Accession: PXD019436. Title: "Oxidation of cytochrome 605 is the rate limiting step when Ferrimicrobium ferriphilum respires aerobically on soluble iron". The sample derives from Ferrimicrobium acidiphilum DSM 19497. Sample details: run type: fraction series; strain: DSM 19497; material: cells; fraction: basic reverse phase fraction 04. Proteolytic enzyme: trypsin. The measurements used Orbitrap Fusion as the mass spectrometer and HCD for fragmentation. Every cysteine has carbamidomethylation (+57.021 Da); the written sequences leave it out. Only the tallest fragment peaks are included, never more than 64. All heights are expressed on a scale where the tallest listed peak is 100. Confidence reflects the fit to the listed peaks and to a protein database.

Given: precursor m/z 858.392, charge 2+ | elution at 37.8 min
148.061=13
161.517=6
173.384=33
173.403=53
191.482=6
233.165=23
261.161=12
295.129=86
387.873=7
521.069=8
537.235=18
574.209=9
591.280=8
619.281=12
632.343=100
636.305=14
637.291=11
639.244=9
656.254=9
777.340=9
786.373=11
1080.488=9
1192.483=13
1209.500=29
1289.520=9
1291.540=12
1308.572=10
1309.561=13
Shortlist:
1. ATSNYVSANGDEVLFE, high
Chemical formula: C74H110N18O29; Theoretical neutral mass: 1714.7686 Da; Share of listed intensity explained: 45%; Bonds covered: 6 of 15; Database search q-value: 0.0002; From protein: Membrane transport protein mmpL8 (mmpL8, A0A0D8FY34); Location: 506-521; Measured neutral mass: 1714.769 Da; Termini: one end was not made by the enzyme; Residues whose order the peaks leave open: A1-Y5, S7-E12
Marked peaks:
148.061	y1
233.165	internal LF-CO
261.161	internal LF
295.129	y2
537.235	b5
636.305	b6
777.340	b8-NH3
1080.488	y10
1192.483	b12-NH3
1209.500	b12
1291.540	b13-NH3
1308.572	b13